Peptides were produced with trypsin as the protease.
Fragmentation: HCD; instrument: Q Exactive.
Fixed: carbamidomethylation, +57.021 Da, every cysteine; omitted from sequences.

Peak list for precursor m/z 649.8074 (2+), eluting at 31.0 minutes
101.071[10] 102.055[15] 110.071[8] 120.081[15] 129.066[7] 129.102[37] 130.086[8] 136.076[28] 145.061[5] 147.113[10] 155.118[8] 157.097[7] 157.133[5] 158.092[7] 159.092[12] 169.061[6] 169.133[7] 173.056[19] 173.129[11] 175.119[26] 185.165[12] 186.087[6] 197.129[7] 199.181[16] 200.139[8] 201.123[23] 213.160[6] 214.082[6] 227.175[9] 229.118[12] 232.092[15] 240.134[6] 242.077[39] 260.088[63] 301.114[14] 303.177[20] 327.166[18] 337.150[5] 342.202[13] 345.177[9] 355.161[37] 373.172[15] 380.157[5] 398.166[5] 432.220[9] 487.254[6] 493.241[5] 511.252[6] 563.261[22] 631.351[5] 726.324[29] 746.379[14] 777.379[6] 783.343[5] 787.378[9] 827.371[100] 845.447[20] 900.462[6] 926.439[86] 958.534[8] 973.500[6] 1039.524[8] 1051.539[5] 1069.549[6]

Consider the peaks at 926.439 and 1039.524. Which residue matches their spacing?
The residue matching the gap of 113.085 is leucine or isoleucine (L/I), residue mass 113.084.

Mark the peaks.
| m/z | ion |
|---|---|
| 175.12 | y1 |
| 303.18 | y3 |
| 432.22 | y4 |
| 563.26 | y5 |
| 726.32 | y6 |
| 827.37 | y7 |
| 926.44 | y8 |
| 1039.52 | y9 |
| 173.06 | b2 |
| 260.09 | b3 |
| 373.17 | b4 |
| 158.09 | y1-NH3 |
| 242.08 | b3-H2O |
| 355.16 | b4-H2O |
| 145.06 | a2 |
| 232.09 | a3 |
| 345.18 | a4 |
| 101.07 | internal GA-CO |
| 129.07 | internal GA |
| 173.13 | internal SI-CO |
| 185.17 | internal IV-CO |
| 201.12 | internal SI |
| 213.16 | internal IV |
| 102.06 | Imm-E |
| 136.08 | Imm-Y |

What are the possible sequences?
DGSIVTYMEGAR
Estimated confidence: very high